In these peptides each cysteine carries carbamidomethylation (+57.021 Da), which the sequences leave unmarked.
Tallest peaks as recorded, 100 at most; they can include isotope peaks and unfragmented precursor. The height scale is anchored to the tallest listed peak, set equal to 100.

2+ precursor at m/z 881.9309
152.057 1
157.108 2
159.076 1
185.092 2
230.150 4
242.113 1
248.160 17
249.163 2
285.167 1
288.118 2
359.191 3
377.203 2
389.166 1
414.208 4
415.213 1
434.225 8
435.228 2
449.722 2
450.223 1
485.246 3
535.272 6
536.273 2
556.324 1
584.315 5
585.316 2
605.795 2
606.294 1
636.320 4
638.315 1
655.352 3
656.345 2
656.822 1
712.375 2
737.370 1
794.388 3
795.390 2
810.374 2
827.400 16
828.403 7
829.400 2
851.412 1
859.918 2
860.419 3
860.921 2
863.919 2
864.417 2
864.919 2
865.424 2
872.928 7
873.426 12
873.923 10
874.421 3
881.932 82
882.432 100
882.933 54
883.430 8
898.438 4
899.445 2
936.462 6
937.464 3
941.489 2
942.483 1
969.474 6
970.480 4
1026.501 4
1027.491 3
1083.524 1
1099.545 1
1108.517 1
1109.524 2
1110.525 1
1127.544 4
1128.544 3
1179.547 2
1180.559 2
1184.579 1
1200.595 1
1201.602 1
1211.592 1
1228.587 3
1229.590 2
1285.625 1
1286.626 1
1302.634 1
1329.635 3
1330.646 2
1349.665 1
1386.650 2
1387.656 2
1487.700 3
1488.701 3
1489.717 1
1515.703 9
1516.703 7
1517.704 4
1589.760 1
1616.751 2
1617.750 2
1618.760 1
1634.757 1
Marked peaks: internal-GT = 159.076, y2-H2O = 230.150, y2 = 248.160, y2 isotope = 249.163, b2 = 285.167, internal-TGE = 288.118, y3-H2O = 359.191, y3 = 377.203, internal-TTGE = 389.166, b3 = 414.208, b3 isotope = 415.213, y4 = 434.225, y4 isotope = 435.228, b9++ = 449.722, b9++ isotope = 450.223, b4 = 485.246, y5 = 535.272, y5 isotope = 536.273, a5 = 556.324, b5 = 584.315, b5 isotope = 585.316, b13-H2O++ = 605.795, b13-H2O++ isotope = 606.294, y6 = 636.320, b6 = 655.352, b7 = 712.375, y7 = 737.370, y8 = 794.388, y8 isotope = 795.390, b8-NH3 = 810.374, b8 = 827.400, b8 isotope = 828.403, b8 2nd isotope = 829.400, p-H2O++ = 872.928, p-NH3++ = 873.426, p-NH3++ isotope = 873.923, p-NH3++ 2nd isotope = 874.421, p++ = 881.932, p++ isotope = 882.432, p++ 2nd isotope = 882.933, p++ 3rd isotope = 883.430, b9 = 898.438, b9 isotope = 899.445, y10 = 936.462, y10 isotope = 937.464, b10 = 969.474, b10 isotope = 970.480, b11 = 1026.501, a12 = 1099.545, y12 = 1108.517, b12-H2O = 1109.524, b12-H2O isotope = 1110.525, b12 = 1127.544, b12 isotope = 1128.544, y13 = 1179.547, y13 isotope = 1180.559, a13 = 1200.595, a13 isotope = 1201.602, b13 = 1228.587, b13 isotope = 1229.590, b14 = 1329.635, b14 isotope = 1330.646, y15 = 1349.665, b15 = 1386.650, b15 isotope = 1387.656, a16 = 1487.700, a16 isotope = 1488.701, a16 2nd isotope = 1489.717, b16 = 1515.703, b16 isotope = 1516.703, b16 2nd isotope = 1517.704, b17 = 1616.751, b17 isotope = 1617.750, b17 2nd isotope = 1618.760
Sequence: RQEAVAGDAAGTTTGETK 0.99
Mods: none; Mass error: -1.2 ppm; Cleavages seen: 16 of 17; From protein: DNA-binding response regulator ChvI (chvI, Q5LVJ1); Residues: 118-135

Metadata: Species listed for the study: Alteromonas macleodii and Ruegeria pomeroyi DSS-3. Protein digestion was performed with trypsin. Acquisition was done on Orbitrap Fusion.